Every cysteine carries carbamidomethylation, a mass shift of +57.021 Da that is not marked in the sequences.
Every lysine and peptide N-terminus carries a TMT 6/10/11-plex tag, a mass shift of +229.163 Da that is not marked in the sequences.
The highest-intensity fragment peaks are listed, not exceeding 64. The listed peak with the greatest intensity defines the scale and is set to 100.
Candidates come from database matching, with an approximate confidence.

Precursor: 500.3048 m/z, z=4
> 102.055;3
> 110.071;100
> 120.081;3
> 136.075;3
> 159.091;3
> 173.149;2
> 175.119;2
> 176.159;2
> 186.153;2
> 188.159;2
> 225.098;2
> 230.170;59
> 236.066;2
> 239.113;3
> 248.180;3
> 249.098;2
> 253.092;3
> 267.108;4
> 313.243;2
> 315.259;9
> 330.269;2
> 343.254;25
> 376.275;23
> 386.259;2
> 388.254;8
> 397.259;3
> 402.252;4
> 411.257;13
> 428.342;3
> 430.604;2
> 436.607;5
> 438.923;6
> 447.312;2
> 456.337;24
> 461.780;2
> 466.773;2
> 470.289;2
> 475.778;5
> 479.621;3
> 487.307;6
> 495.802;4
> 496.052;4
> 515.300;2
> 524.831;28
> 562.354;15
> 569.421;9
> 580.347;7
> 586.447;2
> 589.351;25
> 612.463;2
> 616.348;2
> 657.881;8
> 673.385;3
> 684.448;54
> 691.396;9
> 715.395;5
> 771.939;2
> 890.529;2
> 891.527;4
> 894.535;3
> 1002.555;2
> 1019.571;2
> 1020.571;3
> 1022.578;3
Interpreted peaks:
| m/z | ion |
|---|---|
| 376.28 | y1+ +K |
| 562.35 | y2+ +W |
| 691.40 | y3+ +E |
| 524.83 | y4++ +K |
| 589.35 | y5++ +E |
| 657.88 | y6++ +H |
| 438.92 | y6+++ |
| 715.40 | y7++ +D |
| 771.94 | y8++ +L |
| 343.25 | b1+ +I |
| 456.34 | b2+ +I |
| 569.42 | b3+ +L |
| 684.45 | b4+ +D |
| 411.26 | b5++ +H |
| 475.78 | b6++ +E |
| 436.61 | b7+++ +K |
| 479.62 | b8+++ +E |
| 673.39 | y3-H2O+ |
| 580.35 | y5-H2O++ |
| 402.25 | b5-H2O++ |
| 466.77 | b6-H2O++ |
| 315.26 | a1+ |
| 428.34 | a2+ |
| 495.80 | precursor-H2O++++ |
| 496.05 | precursor-NH3++++ |
| 225.10 | DH-CO internal |
| 239.11 | HE-CO internal |
| 249.10 | HE-H2O internal |
| 253.09 | DH internal |
| 267.11 | HE internal |
| 487.31 | EK internal |
| 616.35 | EKE internal |
| 102.06 | imm(E) |
| 110.07 | imm(H) |
| 159.09 | imm(W) |
| 230.17 | cleaved tag |
Likeliest peptide: IILDHEKEWK
Probability correct: 0.99
Calculated monoisotopic mass: 1997.1918 Da; Mass error: -0.9 ppm; Share of listed intensity explained: 87%; Cleavages seen: 9 of 9; Residues whose order the peaks leave open: none

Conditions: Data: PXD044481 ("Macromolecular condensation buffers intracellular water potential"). Taxonomy: Mus musculus. Recorded for this sample: material: primary lung fibroblasts; tmt channels: control, hypoosmotic, hyperosmotic, low temperature, high temperature (duplicates) mixed in one run. Proteins were digested with trypsin. The measurements used Q Exactive as the mass spectrometer and HCD for fragmentation.